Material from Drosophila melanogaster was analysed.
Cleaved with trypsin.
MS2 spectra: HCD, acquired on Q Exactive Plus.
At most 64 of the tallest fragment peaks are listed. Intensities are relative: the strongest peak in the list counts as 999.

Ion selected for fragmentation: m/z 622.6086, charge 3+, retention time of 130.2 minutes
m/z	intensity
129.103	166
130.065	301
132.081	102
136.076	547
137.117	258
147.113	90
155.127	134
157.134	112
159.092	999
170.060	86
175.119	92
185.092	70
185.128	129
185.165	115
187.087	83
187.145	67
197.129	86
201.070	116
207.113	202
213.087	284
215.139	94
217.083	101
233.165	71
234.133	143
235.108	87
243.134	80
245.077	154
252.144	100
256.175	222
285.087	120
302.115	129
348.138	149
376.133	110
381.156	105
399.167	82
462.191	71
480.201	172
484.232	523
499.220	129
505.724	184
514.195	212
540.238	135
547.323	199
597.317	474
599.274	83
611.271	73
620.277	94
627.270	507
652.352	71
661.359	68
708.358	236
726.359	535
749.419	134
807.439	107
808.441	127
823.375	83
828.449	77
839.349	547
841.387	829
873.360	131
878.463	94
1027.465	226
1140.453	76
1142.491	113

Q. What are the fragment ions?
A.
- y1, 155.127
- y2, 256.175
- y3, 484.232
- y4, 597.317
- y5, 726.359
- y6, 841.387
- y7, 1027.465
- y8, 1142.491
- y9++, 620.277
- b2, 252.144
- b3, 480.201
- b4, 627.270
- b6, 839.349
- b8, 1140.453
- y1-H2O, 137.117
- y6-H2O, 823.375
- y7-NH3++, 505.724
- y9-H2O++, 611.271
- b2-H2O, 234.133
- b3-H2O, 462.191
- a4, 599.274
- internal PD-CO, 185.092
- internal PD, 213.087
- internal EI-CO, 215.139
- internal DE-CO, 217.083
- internal EI, 243.134
- internal DE, 245.077
- internal DW, 302.115
- internal C(+125.05)F-CO, 348.138
- internal C(+125.05)F, 376.133
- internal PDW, 399.167
- internal PDWD, 514.195
- imm. W, 159.092

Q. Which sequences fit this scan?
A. DK(+8.01)C(+125.05)FPDWDEIC(+125.05)TK(+8.01)
ID confidence: secure, 99%

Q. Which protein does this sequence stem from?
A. Failed axon connections (fax, Q95RI5), residues 344 to 356 (other genes whose proteins hold it: 1).